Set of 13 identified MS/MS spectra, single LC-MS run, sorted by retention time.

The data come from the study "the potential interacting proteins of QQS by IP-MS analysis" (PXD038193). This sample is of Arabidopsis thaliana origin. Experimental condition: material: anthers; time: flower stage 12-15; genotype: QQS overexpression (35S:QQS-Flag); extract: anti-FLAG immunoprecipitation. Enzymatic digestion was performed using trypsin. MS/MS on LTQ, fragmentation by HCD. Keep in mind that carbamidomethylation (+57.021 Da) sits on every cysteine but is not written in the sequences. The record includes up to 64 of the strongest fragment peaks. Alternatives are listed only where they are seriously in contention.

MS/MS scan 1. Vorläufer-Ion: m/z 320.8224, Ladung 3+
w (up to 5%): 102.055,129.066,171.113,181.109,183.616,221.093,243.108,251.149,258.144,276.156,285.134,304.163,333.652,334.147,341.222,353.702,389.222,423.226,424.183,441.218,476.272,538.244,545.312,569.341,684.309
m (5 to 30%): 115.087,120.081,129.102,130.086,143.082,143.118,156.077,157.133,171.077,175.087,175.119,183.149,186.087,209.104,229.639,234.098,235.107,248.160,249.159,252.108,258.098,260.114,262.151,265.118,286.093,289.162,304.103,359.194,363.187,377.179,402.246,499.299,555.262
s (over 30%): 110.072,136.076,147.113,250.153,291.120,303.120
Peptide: LYENHER
Estimated probability: 99%
Mods: none; Intensity explained: 21%; Backbone bonds with an ion: 6 of 6; Observed mass: 959.445 Da
Peaks accounted for: 102.06: imm(E) | 110.07: imm(H) | 136.08: imm(Y) | 175.12: y1 | 249.16: a2 | 304.16: y2 | 333.65: y5-H2O(2+) | 334.15: y5-NH3(2+) | 424.18: y6(2+) | 441.22: y3 | 538.24: y4-NH3 | 555.26: y4 | 684.31: y5

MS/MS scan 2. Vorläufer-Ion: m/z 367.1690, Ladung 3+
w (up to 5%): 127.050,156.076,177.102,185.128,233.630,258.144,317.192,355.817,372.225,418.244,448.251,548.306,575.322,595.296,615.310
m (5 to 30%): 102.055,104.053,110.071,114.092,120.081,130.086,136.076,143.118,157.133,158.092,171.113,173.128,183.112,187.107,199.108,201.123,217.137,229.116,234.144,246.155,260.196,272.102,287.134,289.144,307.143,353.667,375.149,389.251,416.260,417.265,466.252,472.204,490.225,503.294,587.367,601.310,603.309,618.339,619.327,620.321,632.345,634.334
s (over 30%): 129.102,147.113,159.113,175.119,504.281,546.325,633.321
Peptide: NGGFEEGPHR
Estimated probability: 90%
Mods: none; Intensity explained: 14%; Backbone bonds with an ion: 3 of 9; Observed mass: 1098.485 Da
Peaks accounted for: 102.06: imm(E) | 110.07: imm(H) | 120.08: imm(F) | 158.09: y1-NH3 | 175.12: y1 | 233.63: y4(2+) | 289.14: y5-H2O(2+) | 353.67: y6-H2O(2+) | 466.25: y4 | 595.30: y5

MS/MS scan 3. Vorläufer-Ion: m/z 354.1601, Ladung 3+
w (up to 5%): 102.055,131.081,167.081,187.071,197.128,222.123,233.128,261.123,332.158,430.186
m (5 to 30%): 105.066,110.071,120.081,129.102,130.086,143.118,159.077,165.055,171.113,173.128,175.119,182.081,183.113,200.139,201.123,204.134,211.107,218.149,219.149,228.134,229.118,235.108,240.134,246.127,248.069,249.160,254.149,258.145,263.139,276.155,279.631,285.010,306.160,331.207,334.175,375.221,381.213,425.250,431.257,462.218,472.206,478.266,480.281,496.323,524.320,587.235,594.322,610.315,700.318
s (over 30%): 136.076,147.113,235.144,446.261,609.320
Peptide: ISCLDCHR
Estimated probability: 90%
Mods: only the fixed ones; Intensity explained: 12%; Backbone bonds with an ion: 5 of 7; Observed mass: 1059.458 Da
Peaks accounted for: 110.07: imm(H) | 173.13: a2 | 175.12: y1 | 183.11: b2-H2O | 201.12: b2 | 472.21: y3 | 587.24: y4 | 700.32: y5

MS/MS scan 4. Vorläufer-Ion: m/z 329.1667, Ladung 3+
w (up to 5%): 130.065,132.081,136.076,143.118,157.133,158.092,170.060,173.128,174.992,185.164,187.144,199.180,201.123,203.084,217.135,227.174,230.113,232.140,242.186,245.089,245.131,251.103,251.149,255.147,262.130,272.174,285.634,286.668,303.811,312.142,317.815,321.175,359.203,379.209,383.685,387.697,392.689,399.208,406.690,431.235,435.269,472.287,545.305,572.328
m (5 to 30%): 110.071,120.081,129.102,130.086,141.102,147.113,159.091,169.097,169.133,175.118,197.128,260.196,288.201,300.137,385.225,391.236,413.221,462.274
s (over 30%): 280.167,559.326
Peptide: NPSDHFLR
Estimated probability: 90%
Mods: none; Intensity explained: 8%; Backbone bonds with an ion: 5 of 7; Observed mass: 984.478 Da
Peaks accounted for: 110.07: imm(H) | 120.08: imm(F) | 158.09: y1-NH3 | 175.12: y1 | 286.67: y4(2+) | 288.20: y2 | 387.70: y6(2+) | 435.27: y3 | 572.33: y4

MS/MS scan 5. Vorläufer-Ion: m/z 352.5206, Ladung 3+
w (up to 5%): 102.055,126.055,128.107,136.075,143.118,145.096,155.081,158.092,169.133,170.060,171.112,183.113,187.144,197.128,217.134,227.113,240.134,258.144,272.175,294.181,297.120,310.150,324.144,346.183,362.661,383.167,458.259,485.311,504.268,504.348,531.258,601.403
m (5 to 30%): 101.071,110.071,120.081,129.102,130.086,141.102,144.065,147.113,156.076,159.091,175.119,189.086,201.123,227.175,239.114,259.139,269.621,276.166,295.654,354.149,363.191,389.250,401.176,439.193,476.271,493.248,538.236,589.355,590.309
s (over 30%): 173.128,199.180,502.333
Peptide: THAELDLTR
Estimated probability: 99%
Mods: none; Intensity explained: 16%; Backbone bonds with an ion: 6 of 8; Observed mass: 1054.540 Da
Peaks accounted for: 102.06: imm(E) | 110.07: imm(H) | 158.09: y1-NH3 | 175.12: y1 | 239.11: b2 | 259.14: y2-NH3 | 276.17: y2 | 310.15: b3 | 389.25: y3 | 439.19: b4

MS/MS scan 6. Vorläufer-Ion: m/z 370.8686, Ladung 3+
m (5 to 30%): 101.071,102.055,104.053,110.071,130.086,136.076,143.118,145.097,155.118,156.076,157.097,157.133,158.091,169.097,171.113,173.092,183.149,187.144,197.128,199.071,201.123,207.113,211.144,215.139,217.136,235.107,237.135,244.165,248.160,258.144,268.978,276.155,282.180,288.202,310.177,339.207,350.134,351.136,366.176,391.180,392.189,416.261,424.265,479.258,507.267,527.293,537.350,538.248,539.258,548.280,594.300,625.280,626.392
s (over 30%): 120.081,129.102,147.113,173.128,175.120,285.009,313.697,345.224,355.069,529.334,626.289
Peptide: VHELSEAGLR
Estimated probability: 99%
Mods: none; Intensity explained: 20%; Backbone bonds with an ion: 7 of 9; Observed mass: 1109.584 Da
Peaks accounted for: 102.06: imm(E) | 110.07: imm(H) | 158.09: y1-NH3 | 175.12: y1 | 237.14: b2 | 288.20: y2 | 345.22: y3 | 366.18: b3 | 416.26: y4 | 479.26: b4 | 527.29: y5-H2O | 548.28: b5-H2O

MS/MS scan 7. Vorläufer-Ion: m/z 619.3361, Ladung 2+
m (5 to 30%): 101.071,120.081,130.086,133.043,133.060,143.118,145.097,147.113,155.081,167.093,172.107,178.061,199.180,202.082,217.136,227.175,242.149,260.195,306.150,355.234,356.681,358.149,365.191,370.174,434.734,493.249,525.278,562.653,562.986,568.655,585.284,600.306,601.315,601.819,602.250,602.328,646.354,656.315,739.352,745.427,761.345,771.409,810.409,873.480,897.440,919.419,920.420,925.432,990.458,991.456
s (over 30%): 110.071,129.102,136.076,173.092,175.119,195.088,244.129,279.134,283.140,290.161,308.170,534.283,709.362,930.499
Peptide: GLHGGAVASIAER
Estimated probability: 99%
Mods: none; Intensity explained: 32%; Backbone bonds with an ion: 6 of 12; Observed mass: 1236.658 Da
Peaks accounted for: 110.07: imm(H) | 143.12: a2 | 175.12: y1 | 242.15: AVA internal | 290.16: b3-H2O | 308.17: b3 | 365.19: b4 | 493.25: b6 | 525.28: y11-H2O(2+) | 534.28: y11(2+) | 646.35: y6 | 745.43: y7 | 873.48: y9 | 930.50: y10

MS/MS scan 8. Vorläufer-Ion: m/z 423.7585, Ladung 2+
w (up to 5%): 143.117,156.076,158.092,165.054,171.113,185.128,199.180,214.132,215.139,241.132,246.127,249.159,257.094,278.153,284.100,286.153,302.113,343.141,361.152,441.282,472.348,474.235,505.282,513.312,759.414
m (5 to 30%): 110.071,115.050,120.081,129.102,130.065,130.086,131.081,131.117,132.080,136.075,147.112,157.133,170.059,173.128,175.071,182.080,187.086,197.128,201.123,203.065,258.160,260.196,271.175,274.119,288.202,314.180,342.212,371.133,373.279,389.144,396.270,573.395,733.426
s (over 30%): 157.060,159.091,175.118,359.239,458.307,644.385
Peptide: LCTVLLK
Estimated probability: 90%
Mods: only the fixed ones; Intensity explained: 13%; Backbone bonds with an ion: 6 of 6; Observed mass: 845.502 Da
Peaks accounted for: 129.10: y1-H2O | 130.09: y1-NH3 | 147.11: y1 | 246.13: a2 | 260.20: y2 | 274.12: b2 | 373.28: y3 | 472.35: y4 | 474.24: b4 | 573.40: y5 | 733.43: y6

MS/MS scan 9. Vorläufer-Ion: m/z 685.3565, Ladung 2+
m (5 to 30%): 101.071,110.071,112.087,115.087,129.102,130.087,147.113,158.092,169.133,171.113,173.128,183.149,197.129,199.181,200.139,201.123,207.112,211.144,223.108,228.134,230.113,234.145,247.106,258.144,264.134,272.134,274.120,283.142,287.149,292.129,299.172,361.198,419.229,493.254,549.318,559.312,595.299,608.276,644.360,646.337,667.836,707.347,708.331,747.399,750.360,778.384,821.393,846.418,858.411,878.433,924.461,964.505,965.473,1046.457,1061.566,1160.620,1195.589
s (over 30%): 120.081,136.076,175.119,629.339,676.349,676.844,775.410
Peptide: QYFRPEFLNR
Estimated probability: 90%
Mods: none; Intensity explained: 49%; Backbone bonds with an ion: 4 of 9; Observed mass: 1368.698 Da
Peaks accounted for: 101.07: a1 | 112.09: imm(R-NH3) | 120.08: imm(F) | 136.08: imm(Y) | 158.09: y1-NH3 | 175.12: y1 | 200.14: LN-CO internal | 228.13: LN internal | 264.13: a2 | 272.13: y2-NH3 | 274.12: b2-H2O | 292.13: b2 | 549.32: y4 | 595.30: b4 | 676.35: prec-H2O(2+) | 676.84: prec-NH3(2+) | 775.41: y6 | 821.39: b6 | 1195.59: b9

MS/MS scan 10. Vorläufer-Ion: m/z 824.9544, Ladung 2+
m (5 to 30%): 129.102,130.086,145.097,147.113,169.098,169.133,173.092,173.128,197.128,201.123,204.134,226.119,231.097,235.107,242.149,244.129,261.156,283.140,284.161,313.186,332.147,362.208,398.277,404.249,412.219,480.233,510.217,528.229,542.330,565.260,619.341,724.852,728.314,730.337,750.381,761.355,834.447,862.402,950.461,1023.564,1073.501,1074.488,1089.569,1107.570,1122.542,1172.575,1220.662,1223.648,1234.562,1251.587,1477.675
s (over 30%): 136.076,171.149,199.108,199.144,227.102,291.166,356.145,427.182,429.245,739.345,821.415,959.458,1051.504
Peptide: AGLALAEHASSVLPANK
Estimated probability: 99%
Mods: none; Intensity explained: 20%; Backbone bonds with an ion: 8 of 16; Observed mass: 1647.894 Da
Peaks accounted for: 129.10: y1-H2O | 130.09: y1-NH3 | 147.11: y1 | 242.15: b3 | 244.13: y2-NH3 | 261.16: y2 | 313.19: b4 | 412.22: y4-NH3 | 429.25: y4 | 542.33: y5 | 834.45: b9 | 1023.56: y10 | 1089.57: b12-H2O | 1107.57: b12 | 1220.66: b13

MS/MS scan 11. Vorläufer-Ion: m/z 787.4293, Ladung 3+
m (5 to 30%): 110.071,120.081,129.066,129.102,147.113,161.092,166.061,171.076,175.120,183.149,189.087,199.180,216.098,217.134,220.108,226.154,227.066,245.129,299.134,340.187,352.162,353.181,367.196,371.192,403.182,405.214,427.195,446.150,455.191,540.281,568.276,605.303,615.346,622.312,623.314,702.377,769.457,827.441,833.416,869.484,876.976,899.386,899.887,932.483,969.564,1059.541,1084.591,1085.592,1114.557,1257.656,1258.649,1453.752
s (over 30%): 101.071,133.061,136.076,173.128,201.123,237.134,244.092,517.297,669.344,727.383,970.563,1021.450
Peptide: VHDASIPKPEQLIVMSPSGVQK
Estimated probability: 90%
Mods: none; Intensity explained: 23%; Backbone bonds with an ion: 8 of 21; Observed mass: 2359.266 Da
Peaks accounted for: 101.07: imm(Q) | 110.07: imm(H) | 129.10: y1-H2O | 147.11: y1 | 237.13: b2 | 352.16: b3 | 605.30: b6-H2O | 615.35: y6 | 623.31: b6 | 702.38: y7 | 833.42: y8 | 869.48: y16(2+) | 932.48: y9

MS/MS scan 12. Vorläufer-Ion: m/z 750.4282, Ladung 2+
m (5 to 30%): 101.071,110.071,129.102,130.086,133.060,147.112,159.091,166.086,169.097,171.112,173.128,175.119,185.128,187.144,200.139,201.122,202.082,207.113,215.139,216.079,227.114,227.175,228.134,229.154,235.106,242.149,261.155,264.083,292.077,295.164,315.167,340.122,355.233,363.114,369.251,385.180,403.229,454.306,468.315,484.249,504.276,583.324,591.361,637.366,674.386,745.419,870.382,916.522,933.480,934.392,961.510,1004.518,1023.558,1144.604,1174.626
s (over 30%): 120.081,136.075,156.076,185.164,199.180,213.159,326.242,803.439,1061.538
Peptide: IVIIGAGMAGLTAANK
Estimated probability: 90%
Mods: none; Intensity explained: 34%; Backbone bonds with an ion: 11 of 15; Observed mass: 1498.842 Da
Peaks accounted for: 129.10: y1-H2O | 130.09: y1-NH3 | 147.11: y1 | 185.16: a2 | 213.16: b2 | 242.15: IGA internal | 261.16: y2 | 315.17: y3-NH3 | 326.24: b3 | 355.23: IIGA internal | 403.23: y4 | 504.28: y5 | 674.39: y7 | 745.42: y8 | 933.48: y10 | 1004.52: y11 | 1061.54: y12 | 1174.63: y13

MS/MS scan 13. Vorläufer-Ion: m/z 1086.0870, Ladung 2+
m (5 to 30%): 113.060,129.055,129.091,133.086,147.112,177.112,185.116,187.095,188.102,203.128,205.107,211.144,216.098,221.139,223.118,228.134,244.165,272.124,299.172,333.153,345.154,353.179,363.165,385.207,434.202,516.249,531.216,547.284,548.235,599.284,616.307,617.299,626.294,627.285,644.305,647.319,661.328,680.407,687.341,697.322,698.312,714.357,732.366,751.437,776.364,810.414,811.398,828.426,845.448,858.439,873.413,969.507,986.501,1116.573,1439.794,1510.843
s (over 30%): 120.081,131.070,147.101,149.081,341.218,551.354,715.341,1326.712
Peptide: NTFANLALPLFSMAEPLPPK
Estimated probability: 99%
Mods: none; Intensity explained: 52%; Backbone bonds with an ion: 13 of 19; Observed mass: 2170.159 Da
Peaks accounted for: 120.08: imm(F) | 147.11: y1 | 188.10: a2 | 211.14: LP internal | 216.10: b2 | 228.13: NL internal | 244.17: y2 | 299.17: ANL internal | 333.15: FAN internal | 341.22: y3 | 345.15: b3-H2O | 363.17: b3 | 434.20: b4 | 531.22: b5-NH3 | 551.35: y5 | 644.31: b6-NH3 | 647.32: PLFSMA internal | 661.33: b6 | 714.36: b7-H2O | 715.34: b7-NH3 | 732.37: b7 | 751.44: y7 | 828.43: b8-NH3 | 845.45: b8 | 969.51: y9 | 1116.57: y10 | 1326.71: y12 | 1439.79: y13 | 1510.84: y14